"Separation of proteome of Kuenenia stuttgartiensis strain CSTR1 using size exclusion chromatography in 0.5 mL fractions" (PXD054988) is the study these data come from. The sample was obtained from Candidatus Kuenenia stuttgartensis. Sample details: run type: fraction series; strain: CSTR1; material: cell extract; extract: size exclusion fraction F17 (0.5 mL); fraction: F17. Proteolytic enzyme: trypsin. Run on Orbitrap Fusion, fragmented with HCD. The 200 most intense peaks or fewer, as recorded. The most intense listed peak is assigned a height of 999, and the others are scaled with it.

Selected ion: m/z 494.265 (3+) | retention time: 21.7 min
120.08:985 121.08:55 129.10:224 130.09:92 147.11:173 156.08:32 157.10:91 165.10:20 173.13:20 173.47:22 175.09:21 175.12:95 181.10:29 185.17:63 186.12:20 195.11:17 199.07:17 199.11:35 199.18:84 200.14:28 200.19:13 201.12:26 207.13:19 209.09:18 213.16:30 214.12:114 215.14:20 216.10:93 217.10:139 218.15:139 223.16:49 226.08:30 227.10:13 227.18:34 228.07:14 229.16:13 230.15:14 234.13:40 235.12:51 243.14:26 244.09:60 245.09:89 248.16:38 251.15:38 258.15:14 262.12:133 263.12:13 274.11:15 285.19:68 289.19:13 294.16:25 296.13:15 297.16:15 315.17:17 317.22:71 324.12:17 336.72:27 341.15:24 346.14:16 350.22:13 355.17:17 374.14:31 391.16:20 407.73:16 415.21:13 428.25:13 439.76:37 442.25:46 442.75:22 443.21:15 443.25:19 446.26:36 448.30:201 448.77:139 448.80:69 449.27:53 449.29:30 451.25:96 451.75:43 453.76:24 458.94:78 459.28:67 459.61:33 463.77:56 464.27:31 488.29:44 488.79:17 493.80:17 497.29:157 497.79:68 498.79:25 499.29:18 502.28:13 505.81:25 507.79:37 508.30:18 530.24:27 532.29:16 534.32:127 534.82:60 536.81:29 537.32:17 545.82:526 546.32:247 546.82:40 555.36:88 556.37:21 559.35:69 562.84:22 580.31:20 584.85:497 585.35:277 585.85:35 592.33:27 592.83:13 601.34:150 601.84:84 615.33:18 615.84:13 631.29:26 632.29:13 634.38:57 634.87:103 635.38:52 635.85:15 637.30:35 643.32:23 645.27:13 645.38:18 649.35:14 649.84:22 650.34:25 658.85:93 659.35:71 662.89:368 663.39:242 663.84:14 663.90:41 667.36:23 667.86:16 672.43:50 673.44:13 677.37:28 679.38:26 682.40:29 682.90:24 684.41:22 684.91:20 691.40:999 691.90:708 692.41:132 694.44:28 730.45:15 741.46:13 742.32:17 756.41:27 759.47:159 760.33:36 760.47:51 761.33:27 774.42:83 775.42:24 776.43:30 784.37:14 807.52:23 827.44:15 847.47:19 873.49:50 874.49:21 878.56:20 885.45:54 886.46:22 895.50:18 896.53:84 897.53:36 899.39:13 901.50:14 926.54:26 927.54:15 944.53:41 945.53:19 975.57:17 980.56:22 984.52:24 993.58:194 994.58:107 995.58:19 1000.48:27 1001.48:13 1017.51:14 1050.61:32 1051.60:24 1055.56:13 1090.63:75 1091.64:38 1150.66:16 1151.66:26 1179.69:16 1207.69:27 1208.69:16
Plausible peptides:
1) FNEPPHSILEVAK (99%)
Molecular formula: C68H105N17O20
Explained intensity: 43%
Bond coverage: 12 of 12
Measured neutral mass: 1479.773 Da
Marked peaks:
  120.08 immonium F
  121.08 immonium F 13C
  129.10 y1-H2O
  130.09 y1-NH3
  147.11 y1
  195.11 internal PP
  199.11 internal EP-CO
  199.18 internal IL-CO
  200.14 y2-H2O
  200.19 internal IL-CO 13C
  201.12 y2-NH3
  207.13 internal PH-CO
  209.09 internal EP-H2O
  215.14 internal LE-CO
  216.10 internal NE-CO
  218.15 y2
  226.08 internal NE-H2O
  227.10 internal EP
  227.18 internal IL
  234.13 a2
  235.12 internal PH
  243.14 internal LE
  244.09 internal NE
  245.09 b2-NH3
  262.12 b2
  263.12 b2 13C
  317.22 y3
  341.15 internal NEP
  374.14 b3-NH3
  391.16 b3
  428.25 y4-H2O
  439.76 y8-H2O++
  443.25 internal SILE
  446.26 y4
  448.77 y8++
  449.27 y8++ 13C
  488.29 y9-H2O++
  488.79 y9-H2O++ 13C
  497.29 y9++
  497.79 y9++ 13C
  532.29 internal PPHSI
  536.81 y10-H2O++
  537.32 y10-H2O++ 13C
  545.82 y10++
  546.32 y10++ 13C
  546.82 y10++ 13C2
  559.35 y5
  601.34 y11-H2O++
  601.84 y11-H2O++ 13C
  645.38 internal PPHSIL
  658.85 y12-NH3++
  659.35 y12-NH3++ 13C
  667.36 y12++
  667.86 y12++ 13C
  672.43 y6
  673.44 y6 13C
  677.37 internal PHSILE
  741.46 y7-H2O
  759.47 y7
  760.47 y7 13C
  896.53 y8
  897.53 y8 13C
  975.57 y9-H2O
  993.58 y9
  994.58 y9 13C
  995.58 y9 13C2
  1090.63 y10
  1091.64 y10 13C